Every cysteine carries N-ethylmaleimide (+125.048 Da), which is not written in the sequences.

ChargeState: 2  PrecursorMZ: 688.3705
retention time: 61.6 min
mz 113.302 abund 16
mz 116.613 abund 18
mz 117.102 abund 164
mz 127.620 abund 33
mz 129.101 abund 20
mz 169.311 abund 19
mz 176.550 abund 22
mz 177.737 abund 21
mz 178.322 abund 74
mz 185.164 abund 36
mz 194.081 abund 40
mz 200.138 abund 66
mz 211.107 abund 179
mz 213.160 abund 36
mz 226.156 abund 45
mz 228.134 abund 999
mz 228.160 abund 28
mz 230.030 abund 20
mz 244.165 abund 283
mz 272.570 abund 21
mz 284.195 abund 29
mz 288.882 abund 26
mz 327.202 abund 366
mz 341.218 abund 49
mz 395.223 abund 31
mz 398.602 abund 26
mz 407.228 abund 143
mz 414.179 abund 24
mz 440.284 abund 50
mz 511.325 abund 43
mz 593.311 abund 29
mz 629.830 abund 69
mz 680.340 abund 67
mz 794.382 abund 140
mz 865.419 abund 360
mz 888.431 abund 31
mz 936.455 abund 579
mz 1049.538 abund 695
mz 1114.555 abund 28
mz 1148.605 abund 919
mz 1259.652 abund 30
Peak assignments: 129.101 y1-H2O; 185.164 internal-VL-CO; 200.138 a2; 211.107 b2-NH3; 213.160 internal-VL; 226.156 y2-H2O; 228.134 b2; 244.165 y2; 284.195 internal-VLA; 327.202 b3; 341.218 internal-QVL; 407.228 y3; 440.284 b4; 511.325 b5; 593.311 y4; 629.830 y11-H2O 2+; 680.340 y5; 794.382 y6; 865.419 y7; 936.455 y8; 1049.538 y9; 1148.605 y10
Interpretation: VQVLAANSWYPK
Assignment confidence: very strong, 99%
Also possible: -
Modifications: none
Chemical formula: C65H98N16O17
Calculated mass: 1374.7296 Da
Precursor mass error: -2.3 ppm
Share of listed intensity explained: 89%
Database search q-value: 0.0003
Precursor neutral mass: 1374.726 Da
Order taken from the database: V1-Q2, P11-K12

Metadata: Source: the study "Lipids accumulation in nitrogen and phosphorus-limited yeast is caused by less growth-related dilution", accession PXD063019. Species listed for the study: Yarrowia lipolytica and Rhodotorula toruloides. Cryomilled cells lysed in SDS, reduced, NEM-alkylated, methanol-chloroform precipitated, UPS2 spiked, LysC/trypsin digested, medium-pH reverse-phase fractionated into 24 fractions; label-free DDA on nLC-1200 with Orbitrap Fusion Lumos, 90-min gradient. The sample: strain: IFO0880; material: cells; method: label-free data-dependent acquisition, Orbitrap Fusion Lumos. The digestion used trypsin. Fragmentation technique: HCD.